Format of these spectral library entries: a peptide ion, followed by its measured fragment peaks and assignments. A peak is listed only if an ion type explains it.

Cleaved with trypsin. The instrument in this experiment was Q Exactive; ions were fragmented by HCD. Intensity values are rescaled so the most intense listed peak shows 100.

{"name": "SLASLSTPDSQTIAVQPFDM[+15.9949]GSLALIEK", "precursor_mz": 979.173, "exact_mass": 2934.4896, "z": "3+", "peak_list": [
  {"mz": 228.133, "intensity": 5, "ion": "VQ internal"},
  {"mz": 258.144, "intensity": 6, "ion": "y2-H2O"},
  {"mz": 272.159, "intensity": 9, "ion": "b3"},
  {"mz": 276.154, "intensity": 9, "ion": "y2"},
  {"mz": 341.181, "intensity": 10, "ion": "b4-H2O"},
  {"mz": 359.191, "intensity": 7, "ion": "b4"},
  {"mz": 389.238, "intensity": 10, "ion": "y3"},
  {"mz": 428.174, "intensity": 6, "ion": "PDSQ internal"},
  {"mz": 454.264, "intensity": 13, "ion": "b5-H2O"},
  {"mz": 472.276, "intensity": 7, "ion": "b5"},
  {"mz": 502.321, "intensity": 8, "ion": "y4"},
  {"mz": 573.360, "intensity": 6, "ion": "y5"},
  {"mz": 660.352, "intensity": 6, "ion": "b7"},
  {"mz": 668.841, "intensity": 61, "ion": "y12(2+)"},
  {"mz": 723.865, "intensity": 11, "ion": "y13-H2O(2+)"},
  {"mz": 977.531, "intensity": 7, "ion": "y9"},
  {"mz": 1092.558, "intensity": 10, "ion": "y10"},
  {"mz": 1170.561, "intensity": 10, "ion": "b12-H2O"},
  {"mz": 1188.573, "intensity": 10, "ion": "b12"},
  {"mz": 1239.626, "intensity": 6, "ion": "y11"},
  {"mz": 1272.679, "intensity": 21, "ion": "y12-CH4SO"},
  {"mz": 1336.676, "intensity": 100, "ion": "y12"},
  {"mz": 1372.694, "intensity": 6, "ion": "b14"},
  {"mz": 1447.708, "intensity": 16, "ion": "y13-NH3"},
  {"mz": 1464.734, "intensity": 13, "ion": "y13"},
  {"mz": 1563.806, "intensity": 8, "ion": "y14"},
  {"mz": 1634.839, "intensity": 9, "ion": "y15"}
]}
Estimated probability: 0.99

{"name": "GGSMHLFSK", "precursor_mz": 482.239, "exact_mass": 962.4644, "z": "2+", "peak_list": [
  {"mz": 84.081, "intensity": 25, "ion": "Imm-K-NH3"},
  {"mz": 86.097, "intensity": 100, "ion": "Imm-L/I"},
  {"mz": 87.056, "intensity": 12, "ion": "a2"},
  {"mz": 104.053, "intensity": 10, "ion": "Imm-M"},
  {"mz": 110.071, "intensity": 19, "ion": "Imm-H"},
  {"mz": 120.081, "intensity": 16, "ion": "Imm-F"},
  {"mz": 129.102, "intensity": 32, "ion": "y1-H2O"},
  {"mz": 130.086, "intensity": 15, "ion": "y1-NH3"},
  {"mz": 147.112, "intensity": 23, "ion": "y1"},
  {"mz": 202.081, "intensity": 10, "ion": "b3"},
  {"mz": 234.144, "intensity": 17, "ion": "y2"},
  {"mz": 381.213, "intensity": 11, "ion": "y3"},
  {"mz": 425.216, "intensity": 10, "ion": "y7(2+)"},
  {"mz": 631.354, "intensity": 11, "ion": "y5"}
]}
Estimated probability: 0.99

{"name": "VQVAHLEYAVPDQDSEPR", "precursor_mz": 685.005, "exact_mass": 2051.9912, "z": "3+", "peak_list": [
  {"mz": 175.118, "intensity": 3, "ion": "y1"},
  {"mz": 185.091, "intensity": 4, "ion": "PD-CO internal"},
  {"mz": 213.086, "intensity": 8, "ion": "PD internal"},
  {"mz": 228.133, "intensity": 4, "ion": "b2"},
  {"mz": 272.170, "intensity": 22, "ion": "y2"},
  {"mz": 341.144, "intensity": 4, "ion": "PDQ internal"},
  {"mz": 389.213, "intensity": 3, "ion": "b7(2+)"},
  {"mz": 456.171, "intensity": 5, "ion": "PDQD internal"},
  {"mz": 463.204, "intensity": 5, "ion": "y8-H2O(2+)"},
  {"mz": 463.696, "intensity": 5, "ion": "y8-NH3(2+)"},
  {"mz": 470.746, "intensity": 8, "ion": "b8(2+)"},
  {"mz": 472.207, "intensity": 60, "ion": "y8(2+)"},
  {"mz": 488.244, "intensity": 13, "ion": "y4"},
  {"mz": 506.264, "intensity": 5, "ion": "b9(2+)"},
  {"mz": 521.740, "intensity": 3, "ion": "y9(2+)"},
  {"mz": 535.297, "intensity": 5, "ion": "b5"},
  {"mz": 603.270, "intensity": 9, "ion": "y5"},
  {"mz": 648.381, "intensity": 8, "ion": "b6"},
  {"mz": 672.241, "intensity": 4, "ion": "PDQDSE internal"},
  {"mz": 714.297, "intensity": 4, "ion": "y6-NH3"},
  {"mz": 731.328, "intensity": 21, "ion": "y6"},
  {"mz": 777.423, "intensity": 14, "ion": "b7"},
  {"mz": 846.355, "intensity": 19, "ion": "y7"},
  {"mz": 940.483, "intensity": 18, "ion": "b8"},
  {"mz": 943.407, "intensity": 100, "ion": "y8"},
  {"mz": 1011.520, "intensity": 54, "ion": "b9"},
  {"mz": 1110.587, "intensity": 20, "ion": "b10"}
]}
Estimated probability: 0.99

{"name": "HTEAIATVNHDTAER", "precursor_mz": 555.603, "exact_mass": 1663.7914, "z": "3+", "peak_list": [
  {"mz": 175.118, "intensity": 33, "ion": "y1"},
  {"mz": 239.113, "intensity": 37, "ion": "b2"},
  {"mz": 302.133, "intensity": 16, "ion": "TEA internal"},
  {"mz": 364.668, "intensity": 34, "ion": "y6(2+)"},
  {"mz": 421.689, "intensity": 27, "ion": "y7(2+)"},
  {"mz": 476.245, "intensity": 32, "ion": "y4"},
  {"mz": 549.599, "intensity": 100, "ion": "prec-H2O(3+)"},
  {"mz": 552.276, "intensity": 15, "ion": "b5"},
  {"mz": 557.265, "intensity": 14, "ion": "y10(2+)"},
  {"mz": 591.270, "intensity": 44, "ion": "y5"},
  {"mz": 623.314, "intensity": 16, "ion": "b6"},
  {"mz": 706.349, "intensity": 24, "ion": "b7-H2O"},
  {"mz": 713.846, "intensity": 23, "ion": "y13(2+)"},
  {"mz": 724.357, "intensity": 15, "ion": "b7"},
  {"mz": 728.329, "intensity": 35, "ion": "y6"},
  {"mz": 764.371, "intensity": 21, "ion": "y14(2+)"},
  {"mz": 842.372, "intensity": 44, "ion": "y7"},
  {"mz": 941.438, "intensity": 17, "ion": "y8"},
  {"mz": 1042.487, "intensity": 16, "ion": "y9"},
  {"mz": 1113.521, "intensity": 20, "ion": "y10"}
]}
Estimated probability: 0.99